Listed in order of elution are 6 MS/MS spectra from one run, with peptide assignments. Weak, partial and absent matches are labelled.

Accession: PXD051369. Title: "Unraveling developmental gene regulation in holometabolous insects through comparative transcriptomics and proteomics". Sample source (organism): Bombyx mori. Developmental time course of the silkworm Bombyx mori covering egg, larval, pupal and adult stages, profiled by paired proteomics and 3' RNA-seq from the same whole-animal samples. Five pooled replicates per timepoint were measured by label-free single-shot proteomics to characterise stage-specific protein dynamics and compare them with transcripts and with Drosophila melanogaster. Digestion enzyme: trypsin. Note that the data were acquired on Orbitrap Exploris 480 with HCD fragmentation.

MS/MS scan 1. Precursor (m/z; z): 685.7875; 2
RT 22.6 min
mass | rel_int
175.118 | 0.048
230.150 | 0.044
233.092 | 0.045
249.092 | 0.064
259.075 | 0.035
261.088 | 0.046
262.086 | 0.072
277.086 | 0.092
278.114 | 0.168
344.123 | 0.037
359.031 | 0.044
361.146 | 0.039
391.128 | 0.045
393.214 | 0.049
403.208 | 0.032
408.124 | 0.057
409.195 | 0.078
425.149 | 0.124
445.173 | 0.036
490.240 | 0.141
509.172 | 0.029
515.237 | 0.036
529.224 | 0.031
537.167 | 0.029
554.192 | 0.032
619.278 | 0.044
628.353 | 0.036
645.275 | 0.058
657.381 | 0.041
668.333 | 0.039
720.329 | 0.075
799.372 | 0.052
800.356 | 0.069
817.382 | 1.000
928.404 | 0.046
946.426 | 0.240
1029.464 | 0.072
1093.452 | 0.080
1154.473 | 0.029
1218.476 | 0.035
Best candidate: YNM[Oxidation]EPTESNNR
Assignment confidence: 0.99
Modifications: oxidation on M3
Theoretical neutral mass: 1369.5568 Da
Precursor mass error: +2.6 ppm
Bonds covered: 8 of 10
Fragment ions: 175.118 [y(1)], 249.092 [int. M[Oxidation]E-CO], 259.075 [int. M[Oxidation]E-H2O], 261.088 [b(2)-NH3], 262.086 [int. NM[Oxidation]], 277.086 [int. M[Oxidation]E], 278.114 [b(2)], 391.128 [int. NM[Oxidation]E], 403.208 [y(3)], 408.124 [b(3)-NH3], 409.195 [y(7) 2+], 425.149 [b(3)], 490.240 [y(4)], 529.224 [int. PTESN], 537.167 [b(4)-NH3], 554.192 [b(4)], 619.278 [y(5)], 720.329 [y(6)], 799.372 [y(7)-H2O], 800.356 [y(7)-NH3], 817.382 [y(7)], 928.404 [y(8)-H2O], 946.426 [y(8)], 1029.464 [y(9)-CH4SO], 1093.452 [y(9)]

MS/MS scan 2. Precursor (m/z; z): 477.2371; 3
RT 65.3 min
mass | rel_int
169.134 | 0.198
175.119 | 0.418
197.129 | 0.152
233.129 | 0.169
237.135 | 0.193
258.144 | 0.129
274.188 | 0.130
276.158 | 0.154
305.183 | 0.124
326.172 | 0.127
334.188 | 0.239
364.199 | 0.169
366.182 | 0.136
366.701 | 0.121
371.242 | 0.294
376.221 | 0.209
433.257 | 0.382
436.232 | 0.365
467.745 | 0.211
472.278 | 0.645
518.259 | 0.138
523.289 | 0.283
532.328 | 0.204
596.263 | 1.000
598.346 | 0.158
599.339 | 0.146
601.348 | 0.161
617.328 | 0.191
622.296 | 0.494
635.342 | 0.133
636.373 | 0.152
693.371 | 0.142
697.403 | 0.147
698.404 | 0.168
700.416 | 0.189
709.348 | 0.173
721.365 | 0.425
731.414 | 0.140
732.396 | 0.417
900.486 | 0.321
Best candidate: AGQHLDVIC[Carbamidomethyl]FNR
Assignment confidence: 0.90
Modifications: carbamidomethylation on C9
Theoretical neutral mass: 1428.6932 Da
Precursor mass error: -2.6 ppm
Bonds covered: 5 of 11
Fragment ions: 175.119 [y(1)], 436.232 [y(3)], 596.263 [y(4)], 622.296 [b(6)], 693.371 [a(7)], 709.348 [y(5)], 721.365 [b(7)]
Another precursor seems to contribute: VPVHVPAPYPVEK, charge 3, m/z 477.94; its peaks: 197.129 [b(2)], 276.158 [y(2)], 433.257 [b(4)], 472.278 [y(4)], 532.328 [b(5)], 635.342 [y(5)], 700.416 [b(7)], 732.396 [y(6)], 900.486 [y(8)]

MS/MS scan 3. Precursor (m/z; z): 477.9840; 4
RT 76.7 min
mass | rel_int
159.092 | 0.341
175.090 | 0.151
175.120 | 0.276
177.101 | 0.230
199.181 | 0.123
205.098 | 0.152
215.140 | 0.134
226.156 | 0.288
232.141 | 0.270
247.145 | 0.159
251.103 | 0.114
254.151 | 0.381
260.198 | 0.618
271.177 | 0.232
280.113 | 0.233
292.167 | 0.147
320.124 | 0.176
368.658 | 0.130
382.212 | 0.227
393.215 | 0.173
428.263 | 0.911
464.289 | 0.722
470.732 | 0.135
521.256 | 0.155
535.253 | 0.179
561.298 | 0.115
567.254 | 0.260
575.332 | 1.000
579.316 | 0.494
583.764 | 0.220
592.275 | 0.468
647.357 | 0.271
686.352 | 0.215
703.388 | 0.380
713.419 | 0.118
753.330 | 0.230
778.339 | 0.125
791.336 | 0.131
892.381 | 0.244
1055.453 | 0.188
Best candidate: KYTFDREENFDGFLK
Assignment confidence: 0.99
Modifications: none
Theoretical neutral mass: 1907.9054 Da
Precursor mass error: +0.8 ppm
Bonds covered: 8 of 14
Protein match: Fatty acid binding protein (BmFABP2, Q2F5R6)
Fragment ions: 260.198 [y(2)], 292.167 [b(2)], 320.124 [int. FDG], 393.215 [b(3)], 464.289 [y(4)], 470.732 [b(7) 2+], 535.253 [b(8) 2+], 579.316 [y(5)], 583.764 [b(9)-NH3 2+], 592.275 [b(9) 2+]

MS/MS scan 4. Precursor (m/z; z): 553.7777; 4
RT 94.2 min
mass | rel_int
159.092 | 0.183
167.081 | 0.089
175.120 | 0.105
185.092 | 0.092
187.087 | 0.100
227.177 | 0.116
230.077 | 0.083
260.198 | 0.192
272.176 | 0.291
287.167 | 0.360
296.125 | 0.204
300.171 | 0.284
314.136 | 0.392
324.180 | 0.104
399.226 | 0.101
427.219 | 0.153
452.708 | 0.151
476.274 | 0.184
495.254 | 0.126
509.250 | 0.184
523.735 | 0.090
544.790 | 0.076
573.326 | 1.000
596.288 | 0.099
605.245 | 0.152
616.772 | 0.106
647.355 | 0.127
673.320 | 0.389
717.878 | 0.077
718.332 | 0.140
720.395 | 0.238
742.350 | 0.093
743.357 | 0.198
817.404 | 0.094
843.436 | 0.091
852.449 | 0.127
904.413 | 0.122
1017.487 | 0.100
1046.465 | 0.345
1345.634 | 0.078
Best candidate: LWSAGHHDIVNDFFPSEIK
Assignment confidence: 0.90
Modifications: none
Theoretical neutral mass: 2211.0749 Da
Precursor mass error: +3.1 ppm
Bonds covered: 8 of 18
Fragment ions: 159.092 [imm. W], 167.081 [int. PS-H2O], 185.092 [int. PS], 230.077 [int. ND], 260.198 [y(2)], 272.176 [a(2)], 287.167 [y(5) 2+], 296.125 [int. PSE-H2O], 300.171 [b(2)], 314.136 [int. PSE], 427.219 [int. PSEI], 452.708 [b(8) 2+], 476.274 [y(4)], 509.250 [b(9) 2+], 573.326 [y(5)], 673.320 [b(12) 2+], 720.395 [y(6)], 904.413 [b(8)], 1017.487 [b(9)], 1345.634 [b(12)]

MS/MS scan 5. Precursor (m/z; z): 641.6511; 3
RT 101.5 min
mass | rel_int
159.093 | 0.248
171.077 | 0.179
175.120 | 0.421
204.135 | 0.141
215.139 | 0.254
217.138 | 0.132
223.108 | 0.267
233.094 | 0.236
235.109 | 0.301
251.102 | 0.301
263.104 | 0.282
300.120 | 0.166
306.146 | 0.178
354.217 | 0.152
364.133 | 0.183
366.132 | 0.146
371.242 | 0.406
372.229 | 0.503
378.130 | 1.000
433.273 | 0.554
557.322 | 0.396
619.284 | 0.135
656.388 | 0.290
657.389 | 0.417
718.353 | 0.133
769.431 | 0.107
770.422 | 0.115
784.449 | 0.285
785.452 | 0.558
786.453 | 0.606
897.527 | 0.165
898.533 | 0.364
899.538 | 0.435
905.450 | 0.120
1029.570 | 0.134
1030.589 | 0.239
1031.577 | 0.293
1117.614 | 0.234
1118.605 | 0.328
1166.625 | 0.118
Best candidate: TGFMPKNLEFSVFYDK
Assignment confidence: 0.60
Fragment ions: 306.146 [b(3)], 905.450 [y(7)]

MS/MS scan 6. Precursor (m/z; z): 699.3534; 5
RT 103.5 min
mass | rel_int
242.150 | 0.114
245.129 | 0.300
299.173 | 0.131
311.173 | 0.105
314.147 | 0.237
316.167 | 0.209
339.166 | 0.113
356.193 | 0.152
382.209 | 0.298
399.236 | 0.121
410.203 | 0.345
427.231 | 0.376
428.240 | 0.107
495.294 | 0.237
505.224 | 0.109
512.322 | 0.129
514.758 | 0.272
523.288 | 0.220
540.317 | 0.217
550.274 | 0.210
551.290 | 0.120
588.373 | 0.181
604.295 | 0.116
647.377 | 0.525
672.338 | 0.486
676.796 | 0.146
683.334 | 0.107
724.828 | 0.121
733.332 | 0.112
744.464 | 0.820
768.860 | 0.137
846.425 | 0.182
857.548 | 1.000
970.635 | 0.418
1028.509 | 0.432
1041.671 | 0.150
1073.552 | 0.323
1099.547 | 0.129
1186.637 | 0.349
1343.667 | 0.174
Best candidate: QDGIEFHQPEGNLAISSNVIPFAPTFHSFHR
Assignment confidence: 0.60
Fragment ions: 299.173 [int. NLA], 316.167 [int. PFA], 514.758 [y(8) 2+], 550.274 [y(9) 2+], 672.338 [y(11) 2+], 676.796 [b(12) 2+], 683.334 [y(5)], 724.828 [b(13)-NH3 2+], 768.860 [b(14) 2+], 1028.509 [y(8)], 1099.547 [y(9)], 1343.667 [y(11)]
Another precursor seems to contribute: LGANAILGVSLAVAK, charge 2, m/z 698.93; its peaks: 242.150 [b(3)], 356.193 [b(4)], 427.231 [b(5)], 540.317 [b(6)], 588.373 [y(6)], 744.464 [y(8)], 857.548 [y(9)], 970.635 [y(10)], 1041.671 [y(11)]